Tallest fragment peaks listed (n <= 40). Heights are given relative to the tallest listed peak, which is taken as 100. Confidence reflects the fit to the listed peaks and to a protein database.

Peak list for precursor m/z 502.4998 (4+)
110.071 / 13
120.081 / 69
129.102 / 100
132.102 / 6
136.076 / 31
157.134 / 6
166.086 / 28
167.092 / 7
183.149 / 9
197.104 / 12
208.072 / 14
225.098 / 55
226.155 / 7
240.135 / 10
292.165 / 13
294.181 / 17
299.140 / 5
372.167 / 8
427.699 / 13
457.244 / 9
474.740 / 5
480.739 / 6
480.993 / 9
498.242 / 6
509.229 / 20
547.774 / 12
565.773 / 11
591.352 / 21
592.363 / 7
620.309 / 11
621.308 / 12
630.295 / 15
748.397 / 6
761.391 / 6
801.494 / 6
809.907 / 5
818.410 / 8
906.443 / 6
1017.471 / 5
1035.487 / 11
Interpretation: SHFNPRDYLEKYYKF, very strong
PTMs: none; Chemical formula: C96H131N23O25; Theoretical neutral mass: 2005.9686 Da; Cleavages seen: 12 of 14; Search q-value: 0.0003; Source protein: Nicotinamide N-methyltransferase (NNMT, P40261); Location: 13-27; Organism: Homo sapiens; Order not shown by the fragments: P5-D7
Fragment assignments:
- 120.081: F immonium
- 225.098: b2
- 136.076: Y immonium
- 166.086: y1
- 509.229: b8 2+
- 294.181: y2
- 630.295: b10 2+
- 110.071: H immonium
- 292.165: int KY
- 427.699: b7 2+
- 197.104: a2
- 565.773: b9 2+
- 620.309: y4
- 457.244: y3
- 480.993: y14 4+ 13C
- 372.167: b3
- 818.410: y12 2+
- 748.397: y5
- 480.739: y14 4+
- 498.242: precursor-NH3 4+
- 761.391: y11 2+

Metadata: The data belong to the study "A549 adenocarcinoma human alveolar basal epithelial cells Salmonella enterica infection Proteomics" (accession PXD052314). The study's record names Escherichia coli and Homo sapiens. Sample conditions: strain: A549; material: cells. No digest: the peptides were measured without adding a protease. MS/MS on Orbitrap Exploris 480, fragmentation by HCD.